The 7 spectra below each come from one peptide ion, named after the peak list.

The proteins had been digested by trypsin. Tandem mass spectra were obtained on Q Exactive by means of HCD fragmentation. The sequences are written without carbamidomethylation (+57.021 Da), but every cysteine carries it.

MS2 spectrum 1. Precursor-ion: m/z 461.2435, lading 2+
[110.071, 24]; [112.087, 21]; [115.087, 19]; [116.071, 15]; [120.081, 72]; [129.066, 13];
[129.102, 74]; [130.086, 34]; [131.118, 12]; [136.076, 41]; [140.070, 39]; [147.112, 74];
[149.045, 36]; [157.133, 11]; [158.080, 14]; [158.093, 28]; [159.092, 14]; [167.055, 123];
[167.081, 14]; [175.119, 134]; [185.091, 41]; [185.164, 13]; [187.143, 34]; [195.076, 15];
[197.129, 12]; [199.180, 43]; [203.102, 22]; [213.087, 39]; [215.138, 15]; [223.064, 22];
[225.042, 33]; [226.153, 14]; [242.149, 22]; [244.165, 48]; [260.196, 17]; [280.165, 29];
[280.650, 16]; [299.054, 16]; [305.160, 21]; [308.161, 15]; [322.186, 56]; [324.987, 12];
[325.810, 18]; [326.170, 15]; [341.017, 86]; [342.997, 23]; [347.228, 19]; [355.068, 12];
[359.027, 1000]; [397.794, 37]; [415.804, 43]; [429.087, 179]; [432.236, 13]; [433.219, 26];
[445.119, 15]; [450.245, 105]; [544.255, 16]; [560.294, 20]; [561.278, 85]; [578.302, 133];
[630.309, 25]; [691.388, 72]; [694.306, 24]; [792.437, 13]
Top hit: ETLQQFR
Reliability: firm
Competing matches: none in contention
Molecular formula: C40H64N12O13
Precursor error: +0.9 ppm
Share of listed intensity explained: 26%
Backbone bonds with an ion: 6 of 6
Ions assigned:
[110.071, 24] ?; [112.087, 21] Imm-R-NH3; [115.087, 19] ?; [116.071, 15] ?; [120.081, 72] Imm-F; [129.066, 13] ?;
[129.102, 74] ?; [130.086, 34] ?; [131.118, 12] ?; [136.076, 41] ?; [140.070, 39] ?; [147.112, 74] ?;
[149.045, 36] ?; [157.133, 11] ?; [158.080, 14] ?; [158.093, 28] y1-NH3; [159.092, 14] ?; [167.055, 123] ?;
[167.081, 14] ?; [175.119, 134] y1; [185.091, 41] ?; [185.164, 13] ?; [187.143, 34] ?; [195.076, 15] ?;
[197.129, 12] ?; [199.180, 43] ?; [203.102, 22] a2; [213.087, 39] b2-H2O; [215.138, 15] ?; [223.064, 22] ?;
[225.042, 33] ?; [226.153, 14] ?; [242.149, 22] ?; [244.165, 48] ?; [260.196, 17] ?; [280.165, 29] ?;
[280.650, 16] ?; [299.054, 16] ?; [305.160, 21] y2-NH3; [308.161, 15] ?; [322.186, 56] y2; [324.987, 12] ?;
[325.810, 18] ?; [326.170, 15] b3-H2O; [341.017, 86] ?; [342.997, 23] ?; [347.228, 19] ?; [355.068, 12] ?;
[359.027, 1000] ?; [397.794, 37] ?; [415.804, 43] ?; [429.087, 179] ?; [432.236, 13] y3-H2O; [433.219, 26] y3-NH3;
[445.119, 15] ?; [450.245, 105] y3; [544.255, 16] ?; [560.294, 20] y4-H2O; [561.278, 85] y4-NH3; [578.302, 133] y4;
[630.309, 25] ?; [691.388, 72] y5; [694.306, 24] ?; [792.437, 13] y6

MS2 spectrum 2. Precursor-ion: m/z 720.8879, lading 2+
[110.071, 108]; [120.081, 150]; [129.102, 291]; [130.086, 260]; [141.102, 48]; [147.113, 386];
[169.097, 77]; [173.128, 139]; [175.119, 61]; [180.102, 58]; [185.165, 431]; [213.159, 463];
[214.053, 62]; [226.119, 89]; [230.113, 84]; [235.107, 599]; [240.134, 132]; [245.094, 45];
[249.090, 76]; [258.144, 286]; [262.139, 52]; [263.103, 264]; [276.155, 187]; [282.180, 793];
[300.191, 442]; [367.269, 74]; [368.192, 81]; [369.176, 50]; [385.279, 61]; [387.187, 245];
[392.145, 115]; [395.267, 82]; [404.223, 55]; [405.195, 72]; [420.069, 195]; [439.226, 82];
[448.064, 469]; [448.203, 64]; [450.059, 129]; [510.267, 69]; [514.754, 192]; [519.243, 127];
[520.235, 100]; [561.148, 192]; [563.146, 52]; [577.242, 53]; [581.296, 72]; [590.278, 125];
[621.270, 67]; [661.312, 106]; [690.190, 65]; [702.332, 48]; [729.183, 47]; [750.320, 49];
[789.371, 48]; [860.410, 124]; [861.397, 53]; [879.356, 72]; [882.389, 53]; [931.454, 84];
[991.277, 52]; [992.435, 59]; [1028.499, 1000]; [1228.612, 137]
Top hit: IVSIPAAQAAAGEDK
Reliability: firm
Competing matches: none in contention
Molecular formula: C62H105N17O22
Precursor error: -0.5 ppm
Share of listed intensity explained: 55%
Backbone bonds with an ion: 12 of 14
Ions assigned:
[110.071, 108] ?; [120.081, 150] ?; [129.102, 291] y1-H2O; [130.086, 260] y1-NH3; [141.102, 48] int. PA-CO; [147.113, 386] y1;
[169.097, 77] int. PA; [173.128, 139] ?; [175.119, 61] ?; [180.102, 58] ?; [185.165, 431] a2; [213.159, 463] b2;
[214.053, 62] ?; [226.119, 89] ?; [230.113, 84] ?; [235.107, 599] ?; [240.134, 132] int. PAA; [245.094, 45] ?;
[249.090, 76] ?; [258.144, 286] ?; [262.139, 52] y2; [263.103, 264] ?; [276.155, 187] ?; [282.180, 793] b3-H2O;
[300.191, 442] b3; [367.269, 74] ?; [368.192, 81] int. PAAQ; [369.176, 50] ?; [385.279, 61] ?; [387.187, 245] ?;
[392.145, 115] ?; [395.267, 82] b4-H2O; [404.223, 55] ?; [405.195, 72] ?; [420.069, 195] ?; [439.226, 82] int. PAAQA;
[448.064, 469] ?; [448.203, 64] y4; [450.059, 129] ?; [510.267, 69] int. PAAQAA; [514.754, 192] y11++; [519.243, 127] y5;
[520.235, 100] ?; [561.148, 192] ?; [563.146, 52] ?; [577.242, 53] ?; [581.296, 72] ?; [590.278, 125] y6;
[621.270, 67] ?; [661.312, 106] y7; [690.190, 65] ?; [702.332, 48] ?; [729.183, 47] ?; [750.320, 49] ?;
[789.371, 48] y8; [860.410, 124] y9; [861.397, 53] ?; [879.356, 72] ?; [882.389, 53] ?; [931.454, 84] y10;
[991.277, 52] ?; [992.435, 59] ?; [1028.499, 1000] y11; [1228.612, 137] y13

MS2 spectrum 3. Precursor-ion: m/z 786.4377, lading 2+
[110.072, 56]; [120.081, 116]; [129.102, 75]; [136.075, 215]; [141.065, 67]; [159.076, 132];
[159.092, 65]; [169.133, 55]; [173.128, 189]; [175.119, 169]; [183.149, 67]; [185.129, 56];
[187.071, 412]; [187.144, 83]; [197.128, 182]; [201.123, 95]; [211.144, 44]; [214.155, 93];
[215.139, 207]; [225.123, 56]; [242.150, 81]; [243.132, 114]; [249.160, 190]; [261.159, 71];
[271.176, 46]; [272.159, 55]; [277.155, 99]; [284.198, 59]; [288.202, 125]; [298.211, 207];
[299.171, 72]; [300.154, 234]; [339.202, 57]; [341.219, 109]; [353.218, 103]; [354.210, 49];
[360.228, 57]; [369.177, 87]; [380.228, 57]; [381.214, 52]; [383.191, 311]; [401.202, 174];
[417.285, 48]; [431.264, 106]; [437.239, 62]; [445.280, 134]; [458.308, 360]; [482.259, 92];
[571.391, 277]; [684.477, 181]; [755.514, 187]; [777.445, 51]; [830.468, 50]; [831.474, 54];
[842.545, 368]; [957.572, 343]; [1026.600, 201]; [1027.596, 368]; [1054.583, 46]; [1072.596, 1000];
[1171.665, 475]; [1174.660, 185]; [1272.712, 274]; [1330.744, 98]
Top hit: GELTVDDSAIIGIIR
Reliability: firm
Competing matches: none in contention
Molecular formula: C68H118N18O24
Precursor error: +2.7 ppm
Share of listed intensity explained: 66%
Backbone bonds with an ion: 12 of 14
Ions assigned:
[110.072, 56] ?; [120.081, 116] ?; [129.102, 75] ?; [136.075, 215] ?; [141.065, 67] ?; [159.076, 132] a2;
[159.092, 65] ?; [169.133, 55] ?; [173.128, 189] int. TV-CO; [175.119, 169] y1; [183.149, 67] ?; [185.129, 56] int. AI;
[187.071, 412] b2; [187.144, 83] int. LT-CO; [197.128, 182] int. LT-H2O; [201.123, 95] int. TV; [211.144, 44] ?; [214.155, 93] ?;
[215.139, 207] int. LT; [225.123, 56] int. EL-H2O; [242.150, 81] ?; [243.132, 114] int. EL; [249.160, 190] ?; [261.159, 71] ?;
[271.176, 46] y2-NH3; [272.159, 55] a3; [277.155, 99] ?; [284.198, 59] int. IIG; [288.202, 125] y2; [298.211, 207] int. AII;
[299.171, 72] ?; [300.154, 234] b3; [339.202, 57] ?; [341.219, 109] ?; [353.218, 103] ?; [354.210, 49] ?;
[360.228, 57] ?; [369.177, 87] ?; [380.228, 57] ?; [381.214, 52] ?; [383.191, 311] b4-H2O; [401.202, 174] b4;
[417.285, 48] ?; [431.264, 106] ?; [437.239, 62] ?; [445.280, 134] ?; [458.308, 360] y4; [482.259, 92] b5-H2O;
[571.391, 277] y5; [684.477, 181] y6; [755.514, 187] y7; [777.445, 51] ?; [830.468, 50] ?; [831.474, 54] ?;
[842.545, 368] y8; [957.572, 343] y9; [1026.600, 201] ?; [1027.596, 368] ?; [1054.583, 46] y10-H2O; [1072.596, 1000] y10;
[1171.665, 475] y11; [1174.660, 185] ?; [1272.712, 274] y12; [1330.744, 98] ?

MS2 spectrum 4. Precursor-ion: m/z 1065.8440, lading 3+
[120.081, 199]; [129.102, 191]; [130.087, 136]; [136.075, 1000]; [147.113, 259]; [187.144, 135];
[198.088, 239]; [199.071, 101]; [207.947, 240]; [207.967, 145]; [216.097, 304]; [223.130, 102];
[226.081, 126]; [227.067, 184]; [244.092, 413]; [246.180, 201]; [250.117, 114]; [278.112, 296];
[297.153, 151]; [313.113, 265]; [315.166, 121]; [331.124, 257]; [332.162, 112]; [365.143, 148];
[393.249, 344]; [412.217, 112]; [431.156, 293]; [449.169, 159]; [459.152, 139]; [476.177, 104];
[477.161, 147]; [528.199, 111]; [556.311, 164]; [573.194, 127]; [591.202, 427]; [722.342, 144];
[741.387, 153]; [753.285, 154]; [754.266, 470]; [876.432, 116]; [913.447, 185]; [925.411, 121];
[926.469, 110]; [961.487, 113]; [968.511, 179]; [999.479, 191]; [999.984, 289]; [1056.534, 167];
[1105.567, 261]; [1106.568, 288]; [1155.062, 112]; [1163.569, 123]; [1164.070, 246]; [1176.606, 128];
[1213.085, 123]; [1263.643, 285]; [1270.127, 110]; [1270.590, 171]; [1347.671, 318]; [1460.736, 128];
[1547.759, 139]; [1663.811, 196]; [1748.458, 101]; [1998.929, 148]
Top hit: QDSYNYVNTITAYDSLGNAHNINAYFVK
Reliability: firm
Competing matches: none in contention
Molecular formula: C143H207N37O47
Precursor error: +4.9 ppm
Share of listed intensity explained: 70%
Backbone bonds with an ion: 18 of 27
Ions assigned:
[120.081, 199] Imm-F; [129.102, 191] y1-H2O; [130.087, 136] y1-NH3; [136.075, 1000] Imm-Y; [147.113, 259] y1; [187.144, 135] ?;
[198.088, 239] ?; [199.071, 101] ?; [207.947, 240] ?; [207.967, 145] ?; [216.097, 304] a2; [223.130, 102] ?;
[226.081, 126] b2-H2O; [227.067, 184] b2-NH3; [244.092, 413] b2; [246.180, 201] y2; [250.117, 114] int. YN-CO; [278.112, 296] int. YN;
[297.153, 151] int. VNT-H2O; [313.113, 265] b3-H2O; [315.166, 121] int. VNT; [331.124, 257] b3; [332.162, 112] ?; [365.143, 148] int. SYN;
[393.249, 344] y3; [412.217, 112] ?; [431.156, 293] ?; [449.169, 159] ?; [459.152, 139] ?; [476.177, 104] b4-H2O;
[477.161, 147] b4-NH3; [528.199, 111] ?; [556.311, 164] y4; [573.194, 127] ?; [591.202, 427] b5-NH3; [722.342, 144] ?;
[741.387, 153] y6; [753.285, 154] b6-H2O; [754.266, 470] b6-NH3; [876.432, 116] ?; [913.447, 185] y16++; [925.411, 121] ?;
[926.469, 110] ?; [961.487, 113] ?; [968.511, 179] y8; [999.479, 191] y18++; [999.984, 289] y18++ iso1; [1056.534, 167] ?;
[1105.567, 261] y9; [1106.568, 288] y20++; [1155.062, 112] y21-NH3++; [1163.569, 123] y21++; [1164.070, 246] y21++ iso1; [1176.606, 128] y10;
[1213.085, 123] y22++; [1263.643, 285] ?; [1270.127, 110] ?; [1270.590, 171] ?; [1347.671, 318] y12; [1460.736, 128] y13;
[1547.759, 139] y14; [1663.811, 196] ?; [1748.458, 101] ?; [1998.929, 148] ?

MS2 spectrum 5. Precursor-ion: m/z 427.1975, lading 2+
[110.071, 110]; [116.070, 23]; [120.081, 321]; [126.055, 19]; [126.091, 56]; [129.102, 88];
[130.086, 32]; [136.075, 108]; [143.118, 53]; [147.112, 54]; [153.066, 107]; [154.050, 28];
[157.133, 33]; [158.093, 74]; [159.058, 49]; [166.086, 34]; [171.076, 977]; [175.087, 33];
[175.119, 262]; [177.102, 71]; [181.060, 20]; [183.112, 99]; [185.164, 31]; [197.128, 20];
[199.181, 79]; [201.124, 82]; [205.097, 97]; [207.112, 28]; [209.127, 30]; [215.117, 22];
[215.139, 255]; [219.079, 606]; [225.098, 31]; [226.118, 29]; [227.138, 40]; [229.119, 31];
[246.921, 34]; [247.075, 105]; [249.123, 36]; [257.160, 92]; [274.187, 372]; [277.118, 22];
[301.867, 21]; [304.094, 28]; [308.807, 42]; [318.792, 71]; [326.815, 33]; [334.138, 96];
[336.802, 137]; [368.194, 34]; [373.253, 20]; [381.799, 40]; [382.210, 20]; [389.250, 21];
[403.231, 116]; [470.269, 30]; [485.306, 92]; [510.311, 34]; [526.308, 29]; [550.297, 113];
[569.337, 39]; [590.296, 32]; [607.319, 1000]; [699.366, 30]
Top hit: DMGFEVR
Reliability: firm
Competing matches: none in contention
Molecular formula: C36H56N10O12S
Precursor error: +0.5 ppm
Share of listed intensity explained: 53%
Backbone bonds with an ion: 5 of 6
Ions assigned:
[110.071, 110] ?; [116.070, 23] ?; [120.081, 321] Imm-F; [126.055, 19] ?; [126.091, 56] ?; [129.102, 88] ?;
[130.086, 32] ?; [136.075, 108] ?; [143.118, 53] ?; [147.112, 54] ?; [153.066, 107] ?; [154.050, 28] ?;
[157.133, 33] ?; [158.093, 74] y1-NH3; [159.058, 49] ?; [166.086, 34] ?; [171.076, 977] ?; [175.087, 33] ?;
[175.119, 262] y1; [177.102, 71] int. GF-CO; [181.060, 20] ?; [183.112, 99] ?; [185.164, 31] ?; [197.128, 20] ?;
[199.181, 79] ?; [201.124, 82] int. EV-CO; [205.097, 97] int. GF; [207.112, 28] ?; [209.127, 30] ?; [215.117, 22] ?;
[215.139, 255] ?; [219.079, 606] a2; [225.098, 31] ?; [226.118, 29] ?; [227.138, 40] ?; [229.119, 31] int. EV;
[246.921, 34] ?; [247.075, 105] b2; [249.123, 36] int. FE-CO; [257.160, 92] y2-NH3; [274.187, 372] y2; [277.118, 22] int. FE;
[301.867, 21] ?; [304.094, 28] b3; [308.807, 42] ?; [318.792, 71] ?; [326.815, 33] ?; [334.138, 96] int. GFE;
[336.802, 137] ?; [368.194, 34] ?; [373.253, 20] ?; [381.799, 40] ?; [382.210, 20] ?; [389.250, 21] ?;
[403.231, 116] y3; [470.269, 30] ?; [485.306, 92] ?; [510.311, 34] ?; [526.308, 29] ?; [550.297, 113] y4;
[569.337, 39] ?; [590.296, 32] y5-NH3; [607.319, 1000] y5; [699.366, 30] ?

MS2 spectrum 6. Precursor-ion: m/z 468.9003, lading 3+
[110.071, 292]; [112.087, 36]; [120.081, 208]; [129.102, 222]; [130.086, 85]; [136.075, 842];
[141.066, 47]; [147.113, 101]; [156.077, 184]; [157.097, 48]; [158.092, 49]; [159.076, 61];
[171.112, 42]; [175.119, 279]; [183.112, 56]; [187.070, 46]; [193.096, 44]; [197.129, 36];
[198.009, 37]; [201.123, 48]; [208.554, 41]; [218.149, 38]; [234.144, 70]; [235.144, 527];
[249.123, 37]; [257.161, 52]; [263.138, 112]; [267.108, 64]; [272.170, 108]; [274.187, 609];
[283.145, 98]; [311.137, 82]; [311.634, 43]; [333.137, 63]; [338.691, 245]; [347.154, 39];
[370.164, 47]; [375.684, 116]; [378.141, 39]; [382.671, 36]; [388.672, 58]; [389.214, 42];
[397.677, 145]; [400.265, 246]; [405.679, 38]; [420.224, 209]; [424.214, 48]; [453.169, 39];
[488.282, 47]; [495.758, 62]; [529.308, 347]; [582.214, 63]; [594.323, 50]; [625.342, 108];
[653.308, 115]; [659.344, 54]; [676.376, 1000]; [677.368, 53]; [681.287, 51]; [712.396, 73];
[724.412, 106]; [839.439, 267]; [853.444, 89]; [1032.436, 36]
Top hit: VGEEHEVHVDVR
Reliability: firm
Competing matches: none in contention
Molecular formula: C59H93N19O21
Precursor error: -0.2 ppm
Share of listed intensity explained: 26%
Backbone bonds with an ion: 10 of 11
Ions assigned:
[110.071, 292] Imm-H; [112.087, 36] Imm-R-NH3; [120.081, 208] ?; [129.102, 222] a2; [130.086, 85] ?; [136.075, 842] ?;
[141.066, 47] ?; [147.113, 101] ?; [156.077, 184] ?; [157.097, 48] b2; [158.092, 49] y1-NH3; [159.076, 61] ?;
[171.112, 42] ?; [175.119, 279] y1; [183.112, 56] ?; [187.070, 46] ?; [193.096, 44] ?; [197.129, 36] ?;
[198.009, 37] ?; [201.123, 48] ?; [208.554, 41] ?; [218.149, 38] ?; [234.144, 70] ?; [235.144, 527] ?;
[249.123, 37] ?; [257.161, 52] y2-NH3; [263.138, 112] ?; [267.108, 64] ?; [272.170, 108] ?; [274.187, 609] y2;
[283.145, 98] ?; [311.137, 82] ?; [311.634, 43] ?; [333.137, 63] ?; [338.691, 245] ?; [347.154, 39] ?;
[370.164, 47] ?; [375.684, 116] ?; [378.141, 39] ?; [382.671, 36] ?; [388.672, 58] ?; [389.214, 42] y3;
[397.677, 145] ?; [400.265, 246] ?; [405.679, 38] ?; [420.224, 209] ?; [424.214, 48] ?; [453.169, 39] int. GEEH;
[488.282, 47] y4; [495.758, 62] y8++; [529.308, 347] ?; [582.214, 63] ?; [594.323, 50] ?; [625.342, 108] y5;
[653.308, 115] y11++; [659.344, 54] ?; [676.376, 1000] ?; [677.368, 53] ?; [681.287, 51] b6; [712.396, 73] ?;
[724.412, 106] y6; [839.439, 267] ?; [853.444, 89] y7; [1032.436, 36] ?

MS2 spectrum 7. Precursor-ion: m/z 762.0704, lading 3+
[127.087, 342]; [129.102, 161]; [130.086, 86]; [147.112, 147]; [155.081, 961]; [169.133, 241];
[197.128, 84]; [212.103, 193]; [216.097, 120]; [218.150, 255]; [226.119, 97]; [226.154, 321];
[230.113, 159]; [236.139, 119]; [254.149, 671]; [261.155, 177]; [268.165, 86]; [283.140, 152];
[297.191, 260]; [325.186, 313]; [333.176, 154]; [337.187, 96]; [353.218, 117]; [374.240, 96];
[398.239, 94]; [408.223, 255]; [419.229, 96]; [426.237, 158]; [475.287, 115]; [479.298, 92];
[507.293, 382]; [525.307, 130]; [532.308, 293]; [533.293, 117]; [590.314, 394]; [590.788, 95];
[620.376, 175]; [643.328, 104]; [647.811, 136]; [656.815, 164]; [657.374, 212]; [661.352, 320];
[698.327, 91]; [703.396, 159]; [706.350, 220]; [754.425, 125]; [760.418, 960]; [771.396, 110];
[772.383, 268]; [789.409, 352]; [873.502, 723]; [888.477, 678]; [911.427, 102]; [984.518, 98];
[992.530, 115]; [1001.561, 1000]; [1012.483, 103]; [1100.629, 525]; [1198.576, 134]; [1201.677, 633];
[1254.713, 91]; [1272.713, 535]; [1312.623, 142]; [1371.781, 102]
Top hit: AGTATVRPNAGSDNVLGLGSLDAK
Reliability: firm
Competing matches: none in contention
Molecular formula: C95H162N30O35
Precursor error: +3.3 ppm
Share of listed intensity explained: 31%
Backbone bonds with an ion: 13 of 23
Ions assigned:
[127.087, 342] ?; [129.102, 161] y1-H2O; [130.086, 86] y1-NH3; [147.112, 147] y1; [155.081, 961] ?; [169.133, 241] ?;
[197.128, 84] ?; [212.103, 193] b3-H2O; [216.097, 120] int. AGS; [218.150, 255] y2; [226.119, 97] ?; [226.154, 321] ?;
[230.113, 159] b3; [236.139, 119] ?; [254.149, 671] ?; [261.155, 177] ?; [268.165, 86] ?; [283.140, 152] b4-H2O;
[297.191, 260] ?; [325.186, 313] ?; [333.176, 154] y3; [337.187, 96] ?; [353.218, 117] ?; [374.240, 96] ?;
[398.239, 94] ?; [408.223, 255] ?; [419.229, 96] ?; [426.237, 158] ?; [475.287, 115] ?; [479.298, 92] ?;
[507.293, 382] ?; [525.307, 130] ?; [532.308, 293] ?; [533.293, 117] y5; [590.314, 394] y6; [590.788, 95] b13-H2O++;
[620.376, 175] ?; [643.328, 104] ?; [647.811, 136] b14-H2O++; [656.815, 164] b14++; [657.374, 212] ?; [661.352, 320] ?;
[698.327, 91] ?; [703.396, 159] y7; [706.350, 220] b15++; [754.425, 125] b8; [760.418, 960] y8; [771.396, 110] ?;
[772.383, 268] ?; [789.409, 352] ?; [873.502, 723] y9; [888.477, 678] ?; [911.427, 102] ?; [984.518, 98] ?;
[992.530, 115] y20++; [1001.561, 1000] ?; [1012.483, 103] ?; [1100.629, 525] ?; [1198.576, 134] b13; [1201.677, 633] ?;
[1254.713, 91] ?; [1272.713, 535] ?; [1312.623, 142] b14; [1371.781, 102] ?